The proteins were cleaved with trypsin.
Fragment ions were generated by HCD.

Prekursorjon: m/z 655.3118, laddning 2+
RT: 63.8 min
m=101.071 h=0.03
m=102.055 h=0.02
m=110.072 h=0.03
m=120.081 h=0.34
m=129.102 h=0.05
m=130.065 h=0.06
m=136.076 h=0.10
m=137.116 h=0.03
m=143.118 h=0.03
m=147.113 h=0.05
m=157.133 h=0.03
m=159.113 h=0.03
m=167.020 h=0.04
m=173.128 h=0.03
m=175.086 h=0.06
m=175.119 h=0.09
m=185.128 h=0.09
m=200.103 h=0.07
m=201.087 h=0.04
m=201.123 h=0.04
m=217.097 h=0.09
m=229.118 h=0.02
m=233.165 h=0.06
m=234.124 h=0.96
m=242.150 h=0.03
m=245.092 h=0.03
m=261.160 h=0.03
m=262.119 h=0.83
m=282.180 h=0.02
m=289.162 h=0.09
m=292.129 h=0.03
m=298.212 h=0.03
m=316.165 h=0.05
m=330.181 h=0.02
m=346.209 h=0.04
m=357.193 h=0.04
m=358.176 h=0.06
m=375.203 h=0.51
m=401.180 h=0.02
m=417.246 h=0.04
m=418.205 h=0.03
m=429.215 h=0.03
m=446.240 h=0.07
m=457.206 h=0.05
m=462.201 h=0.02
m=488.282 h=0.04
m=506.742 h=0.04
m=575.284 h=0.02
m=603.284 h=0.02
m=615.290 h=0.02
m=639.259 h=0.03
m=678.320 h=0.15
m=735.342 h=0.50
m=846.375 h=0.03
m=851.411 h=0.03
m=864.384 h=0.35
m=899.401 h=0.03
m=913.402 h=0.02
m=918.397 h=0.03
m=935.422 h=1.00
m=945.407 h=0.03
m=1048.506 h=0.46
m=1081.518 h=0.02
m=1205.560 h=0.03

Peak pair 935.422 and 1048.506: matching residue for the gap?
gap=113.084; residue=leucine or isoleucine (L/I); residue mass=113.084

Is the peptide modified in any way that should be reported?
Yes, modified as follows: deamidation on Q5.

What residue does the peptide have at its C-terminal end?
R, that is, arginine.

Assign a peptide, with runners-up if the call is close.
NFIAQ(+0.98)GPYENR (very strong, 99%)

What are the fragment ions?
y8+ = 935.422, a2+ = 234.124, b2+ = 262.119, b3+ = 375.203, y6+ = 735.342, y9+ = 1048.506, y7+ = 864.384, F immonium = 120.081, y5+ = 678.320, Y immonium = 136.076, internal IA = 185.128, y2+ = 289.162, y1+ = 175.119, b4+ = 446.240, b3-NH3+ = 358.176, internal FI-CO = 233.165, b3-H2O+ = 357.193, internal AQ(+0.98) = 201.087, internal FI = 261.160, internal IA-CO = 157.133, b4-NH3+ = 429.215, y7-H2O+ = 846.375, y3+ = 418.205, y8-NH3+ = 918.397, b2-NH3+ = 245.092, y3-NH3+ = 401.180, E immonium = 102.055, b5+ = 575.284

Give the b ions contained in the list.
b2, b3, b4 and b5.

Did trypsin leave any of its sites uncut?
Count: 0.